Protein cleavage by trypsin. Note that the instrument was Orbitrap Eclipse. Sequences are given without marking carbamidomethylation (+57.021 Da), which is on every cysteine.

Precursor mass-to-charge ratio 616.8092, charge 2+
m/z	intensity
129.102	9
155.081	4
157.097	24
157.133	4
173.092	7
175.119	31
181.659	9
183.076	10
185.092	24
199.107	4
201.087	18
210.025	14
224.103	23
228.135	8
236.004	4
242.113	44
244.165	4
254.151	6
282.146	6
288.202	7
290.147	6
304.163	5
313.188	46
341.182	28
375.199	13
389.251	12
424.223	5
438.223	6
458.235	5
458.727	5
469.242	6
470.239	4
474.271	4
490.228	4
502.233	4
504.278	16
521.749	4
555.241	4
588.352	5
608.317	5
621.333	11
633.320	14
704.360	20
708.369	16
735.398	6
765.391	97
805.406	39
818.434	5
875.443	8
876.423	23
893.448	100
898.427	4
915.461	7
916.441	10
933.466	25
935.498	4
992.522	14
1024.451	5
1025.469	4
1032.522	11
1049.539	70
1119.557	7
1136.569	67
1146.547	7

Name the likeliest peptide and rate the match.
* EAVQTAESELR | 99%

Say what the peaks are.
175.12 → y1
288.20 → y2
504.28 → y4
633.32 → y5
704.36 → y6
805.41 → y7
933.47 → y8
201.09 → b2
915.46 → y8-H2O
916.44 → y8-NH3
458.24 → y8-H2O++
458.73 → y8-NH3++
183.08 → b2-H2O
282.15 → b3-H2O
173.09 → a2

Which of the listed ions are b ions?
b2.